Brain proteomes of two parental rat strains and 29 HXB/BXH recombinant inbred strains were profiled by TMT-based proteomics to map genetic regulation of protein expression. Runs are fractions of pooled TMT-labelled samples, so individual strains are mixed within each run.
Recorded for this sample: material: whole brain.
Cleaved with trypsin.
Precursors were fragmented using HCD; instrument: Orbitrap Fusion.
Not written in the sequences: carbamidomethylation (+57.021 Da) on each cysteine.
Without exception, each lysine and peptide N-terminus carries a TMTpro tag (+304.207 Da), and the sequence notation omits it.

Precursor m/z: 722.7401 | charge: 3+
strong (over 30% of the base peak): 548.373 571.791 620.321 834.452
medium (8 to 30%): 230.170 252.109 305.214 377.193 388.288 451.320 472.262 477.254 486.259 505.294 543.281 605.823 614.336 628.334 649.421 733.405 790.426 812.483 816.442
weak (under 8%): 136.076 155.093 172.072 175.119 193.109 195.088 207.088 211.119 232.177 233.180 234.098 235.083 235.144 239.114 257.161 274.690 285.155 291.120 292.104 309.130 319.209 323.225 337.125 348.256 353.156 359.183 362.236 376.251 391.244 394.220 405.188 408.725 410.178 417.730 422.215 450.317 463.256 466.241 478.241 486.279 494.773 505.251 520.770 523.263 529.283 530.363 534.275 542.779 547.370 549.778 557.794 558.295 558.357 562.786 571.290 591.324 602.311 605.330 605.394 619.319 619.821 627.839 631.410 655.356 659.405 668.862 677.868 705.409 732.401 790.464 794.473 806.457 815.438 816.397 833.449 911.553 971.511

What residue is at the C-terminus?
It is lysine (K).

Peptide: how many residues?
It contains 14 residues.

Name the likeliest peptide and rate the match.
AEDITHNGIVYTPK (0.99)

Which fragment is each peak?
136.076 immonium Y
172.072 int NG
211.119 int TH-CO
239.114 int TH
252.109 int HN
274.690 y2^2+
285.155 int NGI
305.214 tag ion
309.130 int HNG
348.256 a1
353.156 int THN
376.251 b1
410.178 int THNG
422.215 int HNGI
451.320 y1
466.241 int ITHN
477.254 b6-H2O^2+
486.259 b6^2+
505.294 b2
530.363 y2-H2O
534.275 b7-H2O^2+
543.281 b7^2+
548.373 y2
562.786 b8-H2O^2+
571.791 b8^2+
602.311 b3-H2O
619.821 b9-NH3^2+
620.321 b3
628.334 b9^2+
631.410 y3-H2O
649.421 y3
668.862 b10-H2O^2+
677.868 b10^2+
705.409 a4
733.405 b4
794.473 y4-H2O
806.457 a5
812.483 y4
816.442 b5-H2O
834.452 b5
911.553 y5
971.511 b6

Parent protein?
Alpha-1-macroglobulin (A1m, Q63041), residues 645 to 658 (not unique: other genes encoding it, 1).

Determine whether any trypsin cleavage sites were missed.
Missed cleavages: none.

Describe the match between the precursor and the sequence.
Calc. m/z 722.7399, error +0.3 ppm.